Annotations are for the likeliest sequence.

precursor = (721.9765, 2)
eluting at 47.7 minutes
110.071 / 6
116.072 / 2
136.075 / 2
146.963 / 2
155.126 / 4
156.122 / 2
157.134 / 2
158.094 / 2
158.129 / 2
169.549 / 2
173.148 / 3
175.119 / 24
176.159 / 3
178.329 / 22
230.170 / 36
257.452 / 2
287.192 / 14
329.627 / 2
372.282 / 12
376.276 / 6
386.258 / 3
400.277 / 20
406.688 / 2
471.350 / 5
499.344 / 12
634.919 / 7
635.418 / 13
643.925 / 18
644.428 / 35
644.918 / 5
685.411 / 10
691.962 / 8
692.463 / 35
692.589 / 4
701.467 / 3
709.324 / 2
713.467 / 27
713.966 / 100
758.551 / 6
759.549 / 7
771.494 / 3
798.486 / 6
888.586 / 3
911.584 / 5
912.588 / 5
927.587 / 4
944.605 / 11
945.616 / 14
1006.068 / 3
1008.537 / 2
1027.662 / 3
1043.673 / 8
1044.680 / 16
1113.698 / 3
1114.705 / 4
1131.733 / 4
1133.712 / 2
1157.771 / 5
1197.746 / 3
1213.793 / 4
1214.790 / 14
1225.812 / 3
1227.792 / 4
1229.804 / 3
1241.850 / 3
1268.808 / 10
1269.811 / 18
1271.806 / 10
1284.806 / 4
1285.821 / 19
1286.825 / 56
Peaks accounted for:
y1: 175.119
y4: 758.551
y6: 944.605
y7: 1043.673
b1: 287.192
b2: 400.277
b3: 499.344
b5: 685.411
b6: 798.486
b7: 911.584
b8++: 634.919
y1-NH3: 158.094
y6-NH3: 927.587
a2: 372.282
a3: 471.350
precursor-NH3++: 713.467
cleaved tag: 230.170
b7 isotope: 912.588
Proposed sequence: (tmt)-GLVGEIIK(tmt)R
How sure: 0.99
Molecular formula: C60[13C]8H121N15[15N]2O16
Theoretical neutral mass: 1441.9386 Da
Mass error: -0.1 ppm
Backbone bonds with an ion: 7 of 8
Residues the ladder does not order: G4-E5

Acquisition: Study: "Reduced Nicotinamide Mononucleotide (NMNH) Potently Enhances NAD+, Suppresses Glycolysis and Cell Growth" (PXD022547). The analysed material came from Homo sapiens. The sample: material: cultured cells. The sample was digested using trypsin. Spectra from Orbitrap Fusion Lumos, fragmentation method HCD.